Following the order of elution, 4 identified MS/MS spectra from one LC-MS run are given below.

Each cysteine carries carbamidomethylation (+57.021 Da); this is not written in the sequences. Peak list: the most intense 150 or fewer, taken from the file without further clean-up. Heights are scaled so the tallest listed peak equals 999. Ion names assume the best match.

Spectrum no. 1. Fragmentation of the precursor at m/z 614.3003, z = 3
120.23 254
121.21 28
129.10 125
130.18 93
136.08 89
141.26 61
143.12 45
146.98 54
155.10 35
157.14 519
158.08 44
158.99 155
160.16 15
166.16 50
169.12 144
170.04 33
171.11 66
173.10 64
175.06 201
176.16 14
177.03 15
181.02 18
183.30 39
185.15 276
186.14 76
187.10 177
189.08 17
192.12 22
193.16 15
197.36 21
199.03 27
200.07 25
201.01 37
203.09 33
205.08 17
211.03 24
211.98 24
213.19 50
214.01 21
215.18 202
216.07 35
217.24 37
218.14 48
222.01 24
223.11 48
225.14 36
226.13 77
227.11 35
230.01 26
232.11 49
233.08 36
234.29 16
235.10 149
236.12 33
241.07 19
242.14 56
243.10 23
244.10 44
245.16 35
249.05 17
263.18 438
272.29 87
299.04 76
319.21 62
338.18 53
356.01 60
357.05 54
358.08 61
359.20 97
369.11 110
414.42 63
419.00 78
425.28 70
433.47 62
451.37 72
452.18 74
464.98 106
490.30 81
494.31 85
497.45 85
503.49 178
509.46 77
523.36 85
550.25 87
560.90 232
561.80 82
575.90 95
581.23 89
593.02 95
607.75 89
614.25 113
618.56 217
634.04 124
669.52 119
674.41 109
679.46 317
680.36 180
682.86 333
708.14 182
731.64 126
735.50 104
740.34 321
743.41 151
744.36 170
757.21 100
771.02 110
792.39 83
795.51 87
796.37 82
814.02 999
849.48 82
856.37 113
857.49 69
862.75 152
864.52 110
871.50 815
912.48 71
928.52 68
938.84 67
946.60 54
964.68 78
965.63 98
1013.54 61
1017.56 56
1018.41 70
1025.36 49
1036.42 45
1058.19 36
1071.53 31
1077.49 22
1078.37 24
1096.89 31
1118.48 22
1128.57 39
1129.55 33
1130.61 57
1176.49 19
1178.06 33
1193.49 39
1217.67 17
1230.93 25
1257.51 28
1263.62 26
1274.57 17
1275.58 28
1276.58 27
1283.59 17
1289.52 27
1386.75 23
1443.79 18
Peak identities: y1+ = 175.06, y2+ = 338.18, y3+ = 451.37, y4+ = 550.25, y6+ = 849.48, y7++ = 503.49, y8++ = 560.90, y9++ = 618.56, y10++ = 682.86, y11++ = 740.34, y12++ = 814.02, y13++ = 871.50, b2+ = 215.18, y1-H2O+ = 157.14, b12-H2O++ = 743.41, a2+ = 187.10, y11+++ or y7-H2O++ = 494.31, immonium F = 120.23, immonium Y = 136.08, immonium W = 158.99
Sequence: VDFDEDDRWIVLYR 0.99

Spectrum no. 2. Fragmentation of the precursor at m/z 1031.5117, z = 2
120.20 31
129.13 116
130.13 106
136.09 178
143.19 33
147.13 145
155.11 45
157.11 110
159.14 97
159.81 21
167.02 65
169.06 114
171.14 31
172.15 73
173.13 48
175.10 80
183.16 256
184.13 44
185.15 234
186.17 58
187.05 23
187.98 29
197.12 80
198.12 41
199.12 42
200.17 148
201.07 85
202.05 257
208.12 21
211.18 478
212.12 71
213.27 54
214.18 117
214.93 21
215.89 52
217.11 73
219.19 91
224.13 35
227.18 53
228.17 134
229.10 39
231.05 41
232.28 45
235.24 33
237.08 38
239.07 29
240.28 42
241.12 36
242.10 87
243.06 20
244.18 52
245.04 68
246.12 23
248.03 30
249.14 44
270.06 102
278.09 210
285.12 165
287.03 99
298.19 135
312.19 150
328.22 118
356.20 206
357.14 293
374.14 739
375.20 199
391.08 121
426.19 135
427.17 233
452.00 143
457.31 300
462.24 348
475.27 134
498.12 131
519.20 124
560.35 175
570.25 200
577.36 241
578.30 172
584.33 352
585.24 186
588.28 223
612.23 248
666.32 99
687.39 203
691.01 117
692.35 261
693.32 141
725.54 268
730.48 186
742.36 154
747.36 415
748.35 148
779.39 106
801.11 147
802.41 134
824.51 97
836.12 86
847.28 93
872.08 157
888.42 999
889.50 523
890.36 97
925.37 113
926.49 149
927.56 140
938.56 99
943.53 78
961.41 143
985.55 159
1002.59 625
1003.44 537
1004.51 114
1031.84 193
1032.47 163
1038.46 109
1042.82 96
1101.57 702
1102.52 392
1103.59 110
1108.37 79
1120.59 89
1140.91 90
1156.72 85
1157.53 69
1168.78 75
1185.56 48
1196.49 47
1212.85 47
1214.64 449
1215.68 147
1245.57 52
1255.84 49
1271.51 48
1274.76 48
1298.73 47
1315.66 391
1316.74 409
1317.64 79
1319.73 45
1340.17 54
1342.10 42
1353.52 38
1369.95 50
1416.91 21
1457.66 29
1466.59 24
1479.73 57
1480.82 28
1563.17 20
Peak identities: y1+ = 147.13, y2+ = 278.09, y4+ = 462.24, y5+ = 577.36, y6+ = 692.35, y8+ = 888.42, y9+ = 1002.59, y10+ = 1101.57, y11+ = 1214.64, y12+ = 1315.66, b2+ = 202.05, b4+ = 374.14, b6+ = 584.33, b7+ = 747.36, b9+ = 961.41, b12+ = 1271.51, y1-H2O+ = 129.13, y12-NH3+ = 1298.73, b2-NH3+ = 185.15, b3-NH3+ = 242.10, b4-H2O+ = 356.20, b4-NH3+ = 357.14, b9-H2O+ = 943.53, a3+ = 231.05, immonium Y = 136.09, b4+ iso1 = 375.20, y6+ iso1 = 693.32, b7+ iso1 = 748.35, y8+ iso1 = 889.50, y10+ iso1 = 1102.52, y11+ iso1 = 1215.68
Sequence: SNGDPLYTLVNPVDDALMK 0.99

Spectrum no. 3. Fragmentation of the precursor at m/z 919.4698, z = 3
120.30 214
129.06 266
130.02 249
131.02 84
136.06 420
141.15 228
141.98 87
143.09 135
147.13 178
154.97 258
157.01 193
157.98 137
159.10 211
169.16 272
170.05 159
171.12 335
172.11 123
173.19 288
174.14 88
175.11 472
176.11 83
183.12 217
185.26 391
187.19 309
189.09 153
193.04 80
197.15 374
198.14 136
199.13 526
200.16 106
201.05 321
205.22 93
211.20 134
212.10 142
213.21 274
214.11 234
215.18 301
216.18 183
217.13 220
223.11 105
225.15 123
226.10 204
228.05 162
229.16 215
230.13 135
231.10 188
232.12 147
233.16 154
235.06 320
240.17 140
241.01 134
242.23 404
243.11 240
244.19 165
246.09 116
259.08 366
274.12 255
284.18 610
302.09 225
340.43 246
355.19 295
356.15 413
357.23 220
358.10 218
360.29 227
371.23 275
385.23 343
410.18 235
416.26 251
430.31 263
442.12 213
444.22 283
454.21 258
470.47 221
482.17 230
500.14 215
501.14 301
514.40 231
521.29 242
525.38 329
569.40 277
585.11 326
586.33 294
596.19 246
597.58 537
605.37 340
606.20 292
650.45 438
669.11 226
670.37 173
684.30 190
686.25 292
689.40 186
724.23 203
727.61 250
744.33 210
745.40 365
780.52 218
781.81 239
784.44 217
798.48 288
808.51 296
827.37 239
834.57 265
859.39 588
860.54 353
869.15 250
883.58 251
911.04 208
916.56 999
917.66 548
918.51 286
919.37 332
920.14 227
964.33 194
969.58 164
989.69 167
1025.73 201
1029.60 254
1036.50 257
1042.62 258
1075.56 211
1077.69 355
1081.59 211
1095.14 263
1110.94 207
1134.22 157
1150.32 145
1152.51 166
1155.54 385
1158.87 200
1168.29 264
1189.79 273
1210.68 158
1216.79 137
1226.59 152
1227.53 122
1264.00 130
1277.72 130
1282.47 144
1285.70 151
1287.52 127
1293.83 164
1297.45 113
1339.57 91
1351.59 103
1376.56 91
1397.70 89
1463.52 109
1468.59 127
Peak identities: y1+ = 175.11, y2+ = 274.12, y4+ = 416.26, y9+ = 859.39, y10+ = 916.56, y11+ = 1029.60, y13+ = 1287.52, b2+ = 199.13, b6+ = 597.58, b8+ = 798.48, b11-H2O+ = 1081.59, a2+ = 171.12, a3+ = 284.18, y9+ iso1 = 860.54, y10+ iso1 = 917.66
Sequence: VVLGDLNSEATEAAVEELGGSEVAAAVR 0.90

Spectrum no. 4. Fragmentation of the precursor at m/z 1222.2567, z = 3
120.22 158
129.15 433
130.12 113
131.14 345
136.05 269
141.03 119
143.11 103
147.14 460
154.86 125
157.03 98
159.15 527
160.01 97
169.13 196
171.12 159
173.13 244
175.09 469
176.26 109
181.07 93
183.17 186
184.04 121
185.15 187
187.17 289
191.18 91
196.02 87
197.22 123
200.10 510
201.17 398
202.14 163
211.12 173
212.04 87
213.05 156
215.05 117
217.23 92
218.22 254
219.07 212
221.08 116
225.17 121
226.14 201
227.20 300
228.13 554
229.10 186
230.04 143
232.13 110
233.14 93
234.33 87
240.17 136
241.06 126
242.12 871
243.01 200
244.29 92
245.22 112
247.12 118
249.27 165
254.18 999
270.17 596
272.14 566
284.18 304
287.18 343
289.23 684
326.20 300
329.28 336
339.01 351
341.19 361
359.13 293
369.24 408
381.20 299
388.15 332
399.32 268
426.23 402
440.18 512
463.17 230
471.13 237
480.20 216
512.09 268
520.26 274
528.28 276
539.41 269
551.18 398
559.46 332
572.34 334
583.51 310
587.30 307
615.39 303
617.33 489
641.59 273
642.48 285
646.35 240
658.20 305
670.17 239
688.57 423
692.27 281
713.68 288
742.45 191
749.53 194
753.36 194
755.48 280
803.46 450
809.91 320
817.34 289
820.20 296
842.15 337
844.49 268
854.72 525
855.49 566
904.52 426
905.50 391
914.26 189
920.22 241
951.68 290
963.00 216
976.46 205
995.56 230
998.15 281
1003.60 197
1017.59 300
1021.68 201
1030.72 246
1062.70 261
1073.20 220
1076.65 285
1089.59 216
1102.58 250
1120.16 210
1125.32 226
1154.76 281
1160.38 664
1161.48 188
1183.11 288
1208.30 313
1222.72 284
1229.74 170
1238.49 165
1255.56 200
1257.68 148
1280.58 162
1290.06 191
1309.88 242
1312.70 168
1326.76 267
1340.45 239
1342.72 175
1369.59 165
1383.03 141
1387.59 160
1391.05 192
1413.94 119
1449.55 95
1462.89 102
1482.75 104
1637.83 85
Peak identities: y1+ = 175.09, y2+ = 289.23, y5+ = 617.33, y6+ = 803.46, y7+ = 904.52, y8+ = 1017.59, y10+ = 1255.56, y11+ = 1326.76, y13+ = 1482.75, y17++ = 963.00, y23++ = 1340.45, y24++ = 1413.94, b3+ = 272.14, b3-H2O+ = 254.18, a2+ = 131.14, immonium F = 120.22, immonium Y = 136.05
Sequence: ASLQPGDVAFTFIDYDTDPEGVAHTLTWSQLNR 0.99

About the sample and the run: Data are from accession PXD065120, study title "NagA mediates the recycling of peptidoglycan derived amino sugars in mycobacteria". Sampled organism(s): Mycolicibacterium smegmatis. Experimental condition: material: whole cells; medium: Middlebrook 7H9; time: mid-exponential phase (OD600 0.8); genotype: nagA deletion mutant. The enzyme used for digestion was trypsin. The mass spectrometer used for acquisition was Orbitrap Fusion. MS2 resolution: low (0.5 m/z tolerance).